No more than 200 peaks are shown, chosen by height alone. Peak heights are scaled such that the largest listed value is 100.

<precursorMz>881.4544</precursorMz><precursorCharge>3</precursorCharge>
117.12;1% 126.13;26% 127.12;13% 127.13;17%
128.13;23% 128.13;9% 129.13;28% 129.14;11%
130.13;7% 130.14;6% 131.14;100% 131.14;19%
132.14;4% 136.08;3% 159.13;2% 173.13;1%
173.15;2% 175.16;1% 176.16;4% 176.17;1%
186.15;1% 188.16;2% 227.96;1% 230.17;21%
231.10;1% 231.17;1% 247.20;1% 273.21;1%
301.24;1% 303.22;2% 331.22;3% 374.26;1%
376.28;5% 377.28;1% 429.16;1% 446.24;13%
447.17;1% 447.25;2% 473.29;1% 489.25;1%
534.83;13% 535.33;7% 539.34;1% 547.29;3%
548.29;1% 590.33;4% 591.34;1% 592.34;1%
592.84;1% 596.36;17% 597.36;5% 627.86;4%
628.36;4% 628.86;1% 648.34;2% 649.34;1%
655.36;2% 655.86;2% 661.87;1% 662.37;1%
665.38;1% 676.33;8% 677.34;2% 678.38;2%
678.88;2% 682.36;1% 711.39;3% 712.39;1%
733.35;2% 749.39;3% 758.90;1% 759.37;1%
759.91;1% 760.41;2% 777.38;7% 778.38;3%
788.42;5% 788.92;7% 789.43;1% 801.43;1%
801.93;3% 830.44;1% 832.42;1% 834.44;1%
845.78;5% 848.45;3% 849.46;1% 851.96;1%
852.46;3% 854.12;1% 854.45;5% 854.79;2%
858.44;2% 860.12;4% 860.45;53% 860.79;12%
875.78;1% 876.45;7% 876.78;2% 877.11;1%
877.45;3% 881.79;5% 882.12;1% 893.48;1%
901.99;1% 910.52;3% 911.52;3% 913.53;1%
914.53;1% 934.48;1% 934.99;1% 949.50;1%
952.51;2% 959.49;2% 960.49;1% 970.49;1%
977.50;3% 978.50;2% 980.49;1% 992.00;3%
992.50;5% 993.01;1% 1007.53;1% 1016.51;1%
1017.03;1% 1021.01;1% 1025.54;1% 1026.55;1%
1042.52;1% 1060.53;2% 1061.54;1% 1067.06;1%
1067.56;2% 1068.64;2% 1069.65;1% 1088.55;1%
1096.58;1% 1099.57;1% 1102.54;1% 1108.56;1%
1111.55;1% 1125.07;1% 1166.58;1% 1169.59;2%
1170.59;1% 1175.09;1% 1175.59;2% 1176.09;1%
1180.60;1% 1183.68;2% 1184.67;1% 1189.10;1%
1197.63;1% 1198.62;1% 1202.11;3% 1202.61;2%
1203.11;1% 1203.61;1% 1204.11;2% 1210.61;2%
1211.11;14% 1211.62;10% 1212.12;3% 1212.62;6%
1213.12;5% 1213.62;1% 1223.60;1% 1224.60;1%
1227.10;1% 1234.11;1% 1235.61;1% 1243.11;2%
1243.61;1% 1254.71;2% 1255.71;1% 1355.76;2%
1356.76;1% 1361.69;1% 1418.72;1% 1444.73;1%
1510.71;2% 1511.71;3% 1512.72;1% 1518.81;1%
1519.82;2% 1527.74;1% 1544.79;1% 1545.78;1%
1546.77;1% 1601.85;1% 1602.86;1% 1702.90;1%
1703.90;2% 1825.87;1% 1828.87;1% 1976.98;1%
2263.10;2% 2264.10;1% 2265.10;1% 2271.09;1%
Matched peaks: y1 at 376.28, y2 at 539.34, y3 at 596.36, y4 at 711.39, y5 at 1068.64, y5^2+ at 534.83, y6 at 1183.68, y6^2+ at 592.34, y7 at 1254.71, y7^2+ at 627.86, y8 at 1355.76, y8^2+ at 678.38, y9 at 1518.81, b1 at 331.22, b2 at 446.24, b3 at 547.29, b4 at 676.33, b5 at 777.38, b6 at 876.45, b7 at 977.50, y10-CH4SO at 1601.85, y11-CH4SO at 1702.90, b5-H2O at 759.37, b6-H2O at 858.44, b7-H2O at 959.49, b8-CH4SO at 1060.53, b9-CH4SO at 1223.60, b12-CH4SO at 1510.71, a1 at 303.22, a4 at 648.34, a5 at 749.39, a6 at 848.45, a7 at 949.50, p-CH4SO^3+ at 860.12, p-NH3^3+ at 875.78, int. DTET at 447.17, immonium Y at 136.08, intact tag at 230.17, reporter ion at 126.13, reporter ion at 127.12, reporter ion at 127.13, reporter ion at 128.13, reporter ion at 128.13, reporter ion at 129.13, reporter ion at 129.14, reporter ion at 130.13, reporter ion at 130.14, reporter ion at 131.14, reporter ion at 131.14, reporter ion isotope at 132.14, intact tag isotope at 231.17, y1 isotope at 377.28, b2 isotope at 447.25, y5^2+ isotope at 535.33, b3 isotope at 548.29, y6^2+ isotope at 592.84, y3 isotope at 597.36, y7^2+ isotope at 628.36, y7^2+ 2nd isotope at 628.86, a4 isotope at 649.34, b4 isotope at 677.34, y8^2+ isotope at 678.88, y4 isotope at 712.39, b5 isotope at 778.38, a6 isotope at 849.46, b6 isotope at 877.45, b7-H2O isotope at 960.49, b7 isotope at 978.50, b8-CH4SO isotope at 1061.54, y5 isotope at 1069.65, y6 isotope at 1184.67, b9-CH4SO isotope at 1224.60, y7 isotope at 1255.71, y8 isotope at 1356.76, b12-CH4SO isotope at 1511.71, b12-CH4SO 2nd isotope at 1512.72, y10-CH4SO isotope at 1602.86, y11-CH4SO isotope at 1703.90
Suggested sequence: (+229.16)-TDTETVTM(+15.99)YTADK(+229.16)DGYK(+229.16) 0.99
PTMs: a TMT 6/10/11-plex tag on the N-terminus, oxidation on M8, a TMT 6/10/11-plex tag on K13 and a TMT 6/10/11-plex tag on K17 | Chemical formula: C106[13C]12H187N22[15N]3O40S | Theoretical neutral mass: 2641.3401 Da | Mass error: +0.5 ppm | Explained intensity: 63% | Bonds covered: 16 of 16 | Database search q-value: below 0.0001 | Order not fixed by the main ion series: none

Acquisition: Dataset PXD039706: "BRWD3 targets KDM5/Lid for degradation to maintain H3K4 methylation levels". The specimen is from Drosophila melanogaster. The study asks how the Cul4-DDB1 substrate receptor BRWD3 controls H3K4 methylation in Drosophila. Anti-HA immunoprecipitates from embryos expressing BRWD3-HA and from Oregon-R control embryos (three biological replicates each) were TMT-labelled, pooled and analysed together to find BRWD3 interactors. The sample: material: embryos; time: 18-24 h after egg laying; extract: anti-HA immunoprecipitation; mixed conditions: BRWD3-HA IP and Oregon-R control IP, 3 replicates each. The peptides come from proteins digested with trypsin. The mass spectrometer used was Orbitrap Fusion, with HCD as the fragmentation method.